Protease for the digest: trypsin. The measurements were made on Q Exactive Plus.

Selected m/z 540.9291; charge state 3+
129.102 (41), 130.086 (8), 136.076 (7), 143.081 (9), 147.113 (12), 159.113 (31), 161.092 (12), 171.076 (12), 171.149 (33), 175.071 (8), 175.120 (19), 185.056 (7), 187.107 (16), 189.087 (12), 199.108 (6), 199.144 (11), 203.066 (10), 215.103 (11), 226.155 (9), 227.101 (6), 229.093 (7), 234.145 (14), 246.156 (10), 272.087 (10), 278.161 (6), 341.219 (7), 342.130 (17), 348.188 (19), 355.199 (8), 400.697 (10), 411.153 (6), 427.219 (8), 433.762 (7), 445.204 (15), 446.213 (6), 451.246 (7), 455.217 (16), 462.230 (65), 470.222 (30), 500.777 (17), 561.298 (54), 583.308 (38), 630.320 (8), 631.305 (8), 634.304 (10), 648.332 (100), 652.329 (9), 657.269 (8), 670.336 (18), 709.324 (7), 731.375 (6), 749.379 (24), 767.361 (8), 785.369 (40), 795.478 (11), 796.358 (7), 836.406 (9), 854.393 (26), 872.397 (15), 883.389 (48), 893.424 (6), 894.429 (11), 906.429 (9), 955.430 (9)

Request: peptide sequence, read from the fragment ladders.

Neutral precursor mass: 1619.765 Da, from m/z 540.9291 at charge 3+.

y ions, from the C-terminus, starting at water plus a proton (19.018):
y1 147.113: +128.095 = K
y2 234.145: +87.032 = S
y3 348.188: +114.043 = N
y4 462.230: +114.042 = N
y5 561.298: +99.068 = V
y6 648.332: +87.034 = S
y7 749.379: +101.047 = T
y8 836.406: +87.027 = S
Step from the last y ion to MH+: 784.37 = a gap, left open

For the b series, read from the N-terminus and start from a proton (1.007):
b2 226.155: +225.148 = a gap consistent with K + P
b3 355.199: +129.044 = E
b4 470.222: +115.023 = D
b5 583.308: +113.086 = L/I
b6 670.336: +87.028 = S
b7 785.369: +115.033 = D
b8 872.397: +87.028 = S

Result: [225.148]EDLSDSTSVNNSK, incomplete where a mass is shown. Each L may be isoleucine.

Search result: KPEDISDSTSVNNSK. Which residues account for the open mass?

- KP: calculated 225.148, observed 225.148
Whole peptide: calculated 1619.764 Da, measured 1619.765.

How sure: 99%
Marked peaks:
y6: 648.332
y4: 462.230
y5: 561.298
y1-H2O: 129.102
b7: 785.369
b5: 583.308
int. SV-CO: 159.113
b4: 470.222
b8-H2O: 854.393
y7: 749.379
y3: 348.188
b6: 670.336
int. PED: 342.130
int. SV: 187.107
b8: 872.397
y4-NH3: 445.204
y2: 234.145
y1: 147.113
int. ST: 189.087
int. ST-CO: 161.092
int. ST-H2O: 171.076
int. SD: 203.066
b2: 226.155
b9-H2O: 955.430
b6-H2O: 652.329
y8: 836.406
y1-NH3: 130.086
y6-H2O: 630.320
int. SD-CO: 175.071
y6-NH3: 631.305
b3: 355.199
int. PEDISD: 657.269
b7-H2O: 767.361
int. NN: 229.093
int. SD-H2O: 185.056
b4-NH3++: 227.101
y7-H2O: 731.375